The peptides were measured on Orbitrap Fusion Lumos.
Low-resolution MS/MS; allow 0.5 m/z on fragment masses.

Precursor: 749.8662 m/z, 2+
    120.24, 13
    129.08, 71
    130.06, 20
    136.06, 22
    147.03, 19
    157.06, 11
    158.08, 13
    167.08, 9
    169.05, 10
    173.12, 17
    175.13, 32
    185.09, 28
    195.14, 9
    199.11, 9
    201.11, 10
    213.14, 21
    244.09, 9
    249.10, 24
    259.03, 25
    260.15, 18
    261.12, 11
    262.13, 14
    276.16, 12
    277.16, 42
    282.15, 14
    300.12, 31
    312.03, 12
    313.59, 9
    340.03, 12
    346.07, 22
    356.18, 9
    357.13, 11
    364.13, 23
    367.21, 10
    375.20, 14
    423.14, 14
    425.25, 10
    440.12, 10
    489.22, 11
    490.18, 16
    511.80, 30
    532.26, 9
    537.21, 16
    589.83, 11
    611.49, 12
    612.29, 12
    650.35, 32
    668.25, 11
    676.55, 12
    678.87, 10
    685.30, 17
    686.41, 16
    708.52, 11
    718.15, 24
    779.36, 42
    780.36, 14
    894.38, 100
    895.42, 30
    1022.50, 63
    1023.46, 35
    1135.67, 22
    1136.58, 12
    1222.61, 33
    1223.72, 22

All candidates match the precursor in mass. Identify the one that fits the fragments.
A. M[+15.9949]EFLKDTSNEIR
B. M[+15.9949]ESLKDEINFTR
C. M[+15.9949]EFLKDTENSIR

The peptide is M[+15.9949]ESLKDEINFTR (B).

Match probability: 99%
Marked peaks:
- y1-H2O, 157.06
- y1-NH3, 158.08
- y1, 175.13
- a2, 249.10
- b2-H2O, 259.03
- y2, 276.16
- b2, 277.16
- b3-H2O, 346.07
- b3, 364.13
- y3, 423.14
- y8^2, 511.80
- y4, 537.21
- b10^2 or y10^2, 612.29
- y5, 650.35
- y11^2, 676.55
- y6, 779.36
- y6 M+1, 780.36
- y7, 894.38
- y7 M+1, 895.42
- y8, 1022.50
- y8 M+1, 1023.46
- y9, 1135.67
- y9 M+1, 1136.58
- y10, 1222.61
- y10 M+1, 1223.72